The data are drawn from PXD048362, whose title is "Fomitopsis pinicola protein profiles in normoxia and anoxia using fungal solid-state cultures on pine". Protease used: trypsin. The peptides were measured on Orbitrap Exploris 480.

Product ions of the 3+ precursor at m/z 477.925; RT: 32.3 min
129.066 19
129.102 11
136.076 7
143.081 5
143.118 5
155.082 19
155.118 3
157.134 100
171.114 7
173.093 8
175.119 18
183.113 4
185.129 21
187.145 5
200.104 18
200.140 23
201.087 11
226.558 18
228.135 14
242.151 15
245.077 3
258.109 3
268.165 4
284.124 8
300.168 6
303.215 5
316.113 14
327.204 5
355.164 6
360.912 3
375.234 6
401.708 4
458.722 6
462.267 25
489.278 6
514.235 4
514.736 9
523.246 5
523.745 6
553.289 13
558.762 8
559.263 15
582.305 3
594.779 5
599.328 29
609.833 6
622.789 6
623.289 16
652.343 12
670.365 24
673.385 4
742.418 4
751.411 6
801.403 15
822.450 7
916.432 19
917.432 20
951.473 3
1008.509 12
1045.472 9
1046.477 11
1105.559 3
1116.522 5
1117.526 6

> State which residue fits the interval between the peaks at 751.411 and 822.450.
The spacing comes out at 71.039. That corresponds to alanine (A), residue mass 71.037.

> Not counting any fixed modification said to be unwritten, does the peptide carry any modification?
No, nothing to report.

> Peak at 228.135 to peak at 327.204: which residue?
Delta = 99.069; match: valine (V) (residue mass 99.068).

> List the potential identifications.
NLVPGEAVYGEKR
How sure: 99%
Alternatives: none found

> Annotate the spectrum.
immonium Y 136.08
y1 175.12
a2 200.14
b2 228.14
y2 303.22
b3 327.20
y4 489.28
y10++ 553.29
y5 652.34
y6 751.41
y7 822.45
y9 1008.51
y10 1105.56
Probably mixed in: ALGAAEDMAHSSLR/3 at m/z 476.90, with b2 185.13, b3 242.15, y3 375.23, y4 462.27, y5 599.33, y6 670.37, y7 801.40, y8 916.43, y9 1045.47